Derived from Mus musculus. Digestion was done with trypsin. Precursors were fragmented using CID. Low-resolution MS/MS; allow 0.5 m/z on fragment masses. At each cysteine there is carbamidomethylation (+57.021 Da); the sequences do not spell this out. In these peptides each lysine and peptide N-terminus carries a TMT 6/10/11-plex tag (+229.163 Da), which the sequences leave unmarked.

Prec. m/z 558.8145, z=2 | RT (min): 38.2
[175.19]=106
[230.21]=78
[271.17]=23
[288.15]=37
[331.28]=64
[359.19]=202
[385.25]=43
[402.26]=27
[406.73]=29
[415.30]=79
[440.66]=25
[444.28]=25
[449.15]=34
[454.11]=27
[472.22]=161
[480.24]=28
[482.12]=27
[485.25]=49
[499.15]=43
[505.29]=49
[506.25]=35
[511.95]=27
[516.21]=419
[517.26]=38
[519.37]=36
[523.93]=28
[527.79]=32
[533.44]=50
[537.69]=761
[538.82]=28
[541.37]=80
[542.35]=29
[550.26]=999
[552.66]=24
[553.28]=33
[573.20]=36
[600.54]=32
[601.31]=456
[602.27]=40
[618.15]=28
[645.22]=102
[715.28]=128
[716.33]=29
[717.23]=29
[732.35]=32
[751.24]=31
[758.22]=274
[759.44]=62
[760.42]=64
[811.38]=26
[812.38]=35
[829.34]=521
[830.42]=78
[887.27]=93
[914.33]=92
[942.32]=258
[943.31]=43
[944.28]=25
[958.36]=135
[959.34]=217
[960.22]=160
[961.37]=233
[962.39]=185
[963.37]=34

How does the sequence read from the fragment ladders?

From precursor m/z 558.8145 and charge 2+, the neutral mass comes to 1115.614 Da.

y-ion ladder, read starting at the C-terminus, from H2O plus a proton (19.018):
y1 175.19: +156.17 = R
y2 288.15: +112.96 = L/I
y3 402.26: +114.11 = N
y4 516.21: +113.95 = N
y5 645.22: +129.01 = E
y6 758.22: +113.00 = L/I
Taking the last y ion from MH+ leaves 358.40 = E with the terminal +229.16

Series: b; read from: N-terminus; start: a proton (1.007):
b1 359.19: +358.18 = E with the terminal +229.16
b2 472.22: +113.03 = L/I
b3 601.31: +129.09 = E
b4 715.28: +113.97 = N
b5 829.34: +114.06 = N
b6 942.32: +112.98 = L/I
From the last b ion to the whole peptide (MH+, less water): 156.29 = R

For the matched peptide, ELENNIR, the calculated mass is 1115.614 Da. The ladders do not distinguish L from I.

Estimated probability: 99%
Labelled peaks: 175.19 (y1+), 271.17 (y2-NH3+), 288.15 (y2+), 359.19 (b1+), 402.26 (y3+), 444.28 (a2+), 472.22 (b2+), 499.15 (y4-NH3+), 516.21 (y4+), 517.26 (y4+ isotope), 573.20 (a3+), 601.31 (b3+), 602.27 (b3+ isotope), 645.22 (y5+), 715.28 (b4+), 716.33 (b4+ isotope), 758.22 (y6+), 811.38 (b5-H2O+), 812.38 (b5-NH3+), 829.34 (b5+), 830.42 (b5+ isotope), 942.32 (b6+), 943.31 (b6+ isotope)